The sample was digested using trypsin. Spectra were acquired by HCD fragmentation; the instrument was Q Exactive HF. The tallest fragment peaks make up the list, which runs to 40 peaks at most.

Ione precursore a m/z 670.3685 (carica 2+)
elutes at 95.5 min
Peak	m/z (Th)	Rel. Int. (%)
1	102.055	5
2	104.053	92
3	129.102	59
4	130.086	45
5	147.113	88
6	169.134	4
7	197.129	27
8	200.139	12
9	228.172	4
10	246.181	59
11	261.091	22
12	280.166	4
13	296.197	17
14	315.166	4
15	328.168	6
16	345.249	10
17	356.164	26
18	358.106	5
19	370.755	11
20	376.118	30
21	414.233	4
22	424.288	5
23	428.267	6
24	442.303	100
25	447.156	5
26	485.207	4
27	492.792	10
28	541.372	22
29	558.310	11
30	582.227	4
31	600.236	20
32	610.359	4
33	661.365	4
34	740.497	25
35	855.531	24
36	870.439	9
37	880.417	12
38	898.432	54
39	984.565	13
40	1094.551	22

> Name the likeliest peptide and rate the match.
[-17.0265]-QIMEDAKVPVVK (prob. 0.99)

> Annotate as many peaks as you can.
147.113 = y1, 246.181 = y2, 345.249 = y3, 442.303 = y4, 541.372 = y5, 740.497 = y7, 370.755 = y7 2+, 855.531 = y8, 428.267 = y8 2+, 984.565 = y9, 492.792 = y9 2+, 558.310 = y10 2+, 356.164 = b3, 485.207 = b4, 600.236 = b5, 898.432 = b8, 1094.551 = b10, 129.102 = y1-H2O, 130.086 = y1-NH3, 228.172 = y2-H2O, 424.288 = y4-H2O, 582.227 = b5-H2O, 880.417 = b8-H2O, 197.129 = a2, 328.168 = a3, 870.439 = a8, 661.365 = p-H2O 2+, 200.139 = AK internal, 261.091 = ME internal, 296.197 = VPV internal, 315.166 = DAK internal, 358.106 = MED-H2O internal, 376.118 = MED internal, 414.233 = DAKV internal, 447.156 = MEDA internal, 102.055 = E immonium, 104.053 = M immonium

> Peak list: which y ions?
y1, y2, y3, y4, y5, y7, y8, y9 and y10.